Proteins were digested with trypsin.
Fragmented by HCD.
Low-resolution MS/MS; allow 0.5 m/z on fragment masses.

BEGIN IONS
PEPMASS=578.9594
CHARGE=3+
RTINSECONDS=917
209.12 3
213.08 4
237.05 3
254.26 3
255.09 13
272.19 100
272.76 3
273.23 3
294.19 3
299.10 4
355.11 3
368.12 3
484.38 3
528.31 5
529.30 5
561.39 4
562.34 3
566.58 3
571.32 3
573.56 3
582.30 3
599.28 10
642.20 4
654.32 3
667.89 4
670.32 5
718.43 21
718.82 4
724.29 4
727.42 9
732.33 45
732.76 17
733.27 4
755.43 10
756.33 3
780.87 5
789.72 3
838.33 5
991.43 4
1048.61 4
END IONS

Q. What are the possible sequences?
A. RDGGAAAAGPRPEQEPR - confident, 99%

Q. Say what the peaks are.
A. y6+ 755.43; b6+ 528.31; b7+ 599.28; b8+ 670.32; b9+ 727.42; b14++ 667.89; b4-H2O+ 368.12; b7-NH3+ 582.30; a7+ 571.32; b2-NH3+ or y2-NH3+ 255.09; y2+ or b2+ 272.19; y15++ or b15++ 732.33; y6+ isotope 756.33

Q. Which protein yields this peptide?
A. E3 ubiquitin-protein ligase RNF169 (RNF169, Q8NCN4), residues 145 to 161.

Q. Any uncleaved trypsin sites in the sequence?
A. 1, on the C-terminal side of R1.

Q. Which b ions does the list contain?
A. b6, b7, b8, b9 and b14.